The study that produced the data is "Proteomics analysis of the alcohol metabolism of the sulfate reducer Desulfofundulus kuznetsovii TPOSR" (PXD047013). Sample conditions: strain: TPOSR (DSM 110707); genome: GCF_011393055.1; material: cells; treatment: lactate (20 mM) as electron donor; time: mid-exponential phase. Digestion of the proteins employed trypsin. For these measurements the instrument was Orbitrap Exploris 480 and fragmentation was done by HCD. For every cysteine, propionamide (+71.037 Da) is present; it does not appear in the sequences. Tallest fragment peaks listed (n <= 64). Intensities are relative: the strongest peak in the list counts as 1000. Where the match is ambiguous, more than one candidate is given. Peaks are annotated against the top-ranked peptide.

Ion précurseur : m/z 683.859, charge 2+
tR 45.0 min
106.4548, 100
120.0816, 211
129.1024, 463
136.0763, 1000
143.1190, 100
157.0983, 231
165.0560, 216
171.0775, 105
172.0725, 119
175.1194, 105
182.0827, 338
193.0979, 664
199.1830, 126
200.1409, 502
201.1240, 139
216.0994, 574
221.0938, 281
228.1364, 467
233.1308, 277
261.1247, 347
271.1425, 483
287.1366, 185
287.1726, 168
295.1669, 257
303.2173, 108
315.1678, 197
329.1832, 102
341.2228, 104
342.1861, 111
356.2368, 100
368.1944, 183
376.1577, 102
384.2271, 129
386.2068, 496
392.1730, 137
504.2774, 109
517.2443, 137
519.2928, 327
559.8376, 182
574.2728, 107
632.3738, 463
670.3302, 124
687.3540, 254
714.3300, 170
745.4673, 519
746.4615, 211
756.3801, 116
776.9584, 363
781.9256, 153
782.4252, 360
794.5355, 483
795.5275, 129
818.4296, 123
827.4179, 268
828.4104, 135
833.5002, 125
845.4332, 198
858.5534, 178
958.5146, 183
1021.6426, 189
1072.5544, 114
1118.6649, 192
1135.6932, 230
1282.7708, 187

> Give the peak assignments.
imm(Y) (136.0763) | b3 (216.0994) | b5 (386.2068) | GAV internal (228.1364) | y1 (182.0827) | b10-H2O (827.4179) | y2 (295.1669) | b8 (687.3540) | b10 (845.4332) | b4 (315.1678) | b11 (958.5146) | b5-H2O (368.1944) | a4 (287.1726) | b6 (517.2443) | b9-H2O (756.3801) | b12 (1072.5544) | b7 (574.2728) | INL internal (341.2228) | GLSA internal (329.1832)

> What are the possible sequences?
SGAVAMGLSAINLY
P(correct): 0.99
Not ruled out: none in contention

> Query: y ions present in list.
y1 and y2.

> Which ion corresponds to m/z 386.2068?
Peak m/z 386.2068 -> b5: the first 5 residues (SGAVA), charge 1+.

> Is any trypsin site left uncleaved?
No missed sites.